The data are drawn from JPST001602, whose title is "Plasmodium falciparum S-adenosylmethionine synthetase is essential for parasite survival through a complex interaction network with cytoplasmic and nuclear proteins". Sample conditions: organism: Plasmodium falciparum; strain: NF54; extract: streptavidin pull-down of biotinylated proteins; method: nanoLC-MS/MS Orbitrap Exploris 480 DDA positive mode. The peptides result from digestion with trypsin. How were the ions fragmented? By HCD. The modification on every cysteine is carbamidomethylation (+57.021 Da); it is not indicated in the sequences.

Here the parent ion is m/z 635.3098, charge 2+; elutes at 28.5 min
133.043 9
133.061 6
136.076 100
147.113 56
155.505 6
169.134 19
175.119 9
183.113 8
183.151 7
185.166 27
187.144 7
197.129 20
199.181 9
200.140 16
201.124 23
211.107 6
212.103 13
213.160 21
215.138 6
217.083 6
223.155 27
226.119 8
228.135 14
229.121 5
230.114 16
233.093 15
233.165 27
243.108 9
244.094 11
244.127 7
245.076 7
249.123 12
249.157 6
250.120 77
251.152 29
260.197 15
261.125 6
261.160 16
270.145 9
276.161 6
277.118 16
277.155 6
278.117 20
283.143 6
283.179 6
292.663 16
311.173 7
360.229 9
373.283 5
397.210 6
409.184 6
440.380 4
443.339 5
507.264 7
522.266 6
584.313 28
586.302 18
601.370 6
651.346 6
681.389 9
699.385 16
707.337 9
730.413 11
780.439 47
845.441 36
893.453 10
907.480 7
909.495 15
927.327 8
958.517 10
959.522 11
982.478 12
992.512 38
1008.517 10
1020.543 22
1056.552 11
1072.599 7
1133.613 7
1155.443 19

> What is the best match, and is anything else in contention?
NYFDENNLIK - 0.99

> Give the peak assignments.
136.076 imm Y, 250.120 a2, 147.113 y1, 992.512 y8, 845.441 y7, 278.117 b2, 260.197 y2, 730.413 y6, 601.370 y5, 373.283 y3